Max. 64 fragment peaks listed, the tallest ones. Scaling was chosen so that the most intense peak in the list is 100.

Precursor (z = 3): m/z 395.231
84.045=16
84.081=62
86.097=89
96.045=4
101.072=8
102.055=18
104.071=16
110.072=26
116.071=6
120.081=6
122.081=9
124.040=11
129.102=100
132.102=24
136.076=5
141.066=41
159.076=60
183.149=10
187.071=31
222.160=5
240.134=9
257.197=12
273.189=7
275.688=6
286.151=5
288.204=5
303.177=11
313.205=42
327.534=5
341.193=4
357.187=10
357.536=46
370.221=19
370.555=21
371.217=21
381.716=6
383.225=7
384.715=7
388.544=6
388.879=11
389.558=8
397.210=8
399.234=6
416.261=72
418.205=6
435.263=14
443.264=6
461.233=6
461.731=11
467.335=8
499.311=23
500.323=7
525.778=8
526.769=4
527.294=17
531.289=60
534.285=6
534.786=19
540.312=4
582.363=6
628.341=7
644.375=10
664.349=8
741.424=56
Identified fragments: 132.102 y1, 288.204 y2, 416.261 y3, 531.289 y4, 644.375 y5, 741.424 y6, 371.217 y6 2+, 435.263 y7 2+, 499.311 y8 2+, 187.071 b2, 443.264 b4, 540.312 b5, 384.715 b7 2+, 399.234 y3-NH3, 159.076 a2, 389.558 parent-NH3 3+, 257.197 internal KK, 467.335 internal KKPI, 84.045 imm E-H2O, 84.081 imm K-NH3, 86.097 imm L/I, 101.072 imm Q, 102.055 imm E
First choice: GEKKPIDQRL
How sure: 99%
Modifications: none; Chemical formula: C51H90N16O16; Calculated mass: 1182.6721 Da; Share of listed intensity explained: 52%; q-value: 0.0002; Protein's organism: Homo sapiens; Neutral mass: 1182.671 Da; Order taken from the database: G1-E2

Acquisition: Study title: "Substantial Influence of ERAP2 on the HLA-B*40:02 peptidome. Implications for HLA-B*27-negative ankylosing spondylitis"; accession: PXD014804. The biological material was derived from Homo sapiens. Digestion: none; peptides measured without protease treatment. Acquisition details: instrument Q Exactive, fragmentation HCD.